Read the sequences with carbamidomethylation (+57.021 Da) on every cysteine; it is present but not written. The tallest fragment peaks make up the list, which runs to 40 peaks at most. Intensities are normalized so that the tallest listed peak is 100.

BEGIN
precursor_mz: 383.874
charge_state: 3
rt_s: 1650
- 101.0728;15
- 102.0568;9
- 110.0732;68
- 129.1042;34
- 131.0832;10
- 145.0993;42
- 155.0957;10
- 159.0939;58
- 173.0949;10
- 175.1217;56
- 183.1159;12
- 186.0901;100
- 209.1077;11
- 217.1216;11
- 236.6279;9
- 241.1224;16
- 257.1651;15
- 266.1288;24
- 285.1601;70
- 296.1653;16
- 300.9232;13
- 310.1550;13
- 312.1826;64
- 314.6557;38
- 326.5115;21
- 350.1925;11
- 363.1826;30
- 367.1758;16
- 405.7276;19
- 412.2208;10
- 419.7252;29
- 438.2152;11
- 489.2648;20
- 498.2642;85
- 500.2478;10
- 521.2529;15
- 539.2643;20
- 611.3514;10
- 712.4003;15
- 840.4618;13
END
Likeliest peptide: TAHQTLWHR, high, 99%
Calculated monoisotopic mass: 1148.5839 Da
Explained intensity: 62%
Bond coverage: 8 of 8
Measured neutral mass: 1148.600 Da
Order taken from the database: none
Fragment matches:
101.07 → immonium Q
110.07 → immonium H
145.10 → a_2
159.09 → immonium W
173.09 → b_2
175.12 → y_1
209.11 → int. AH
241.12 → y_3-17^2
266.13 → int. HQ
310.16 → b_3
312.18 → y_2
326.51 → y_7^3
350.19 → y_8^3
367.18 → int. HQT
412.22 → y_6-17^2
419.73 → b_7^2
438.22 → b_4
489.26 → y_7^2
498.26 → y_3
521.25 → b_5-18
539.26 → b_5
611.35 → y_4
712.40 → y_5
840.46 → y_6

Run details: Experimental condition: material: bacterial cells; medium: meat simulation medium; time: exponential growth phase. Protein cleavage by trypsin. Setup: Q Exactive HF-X, HCD.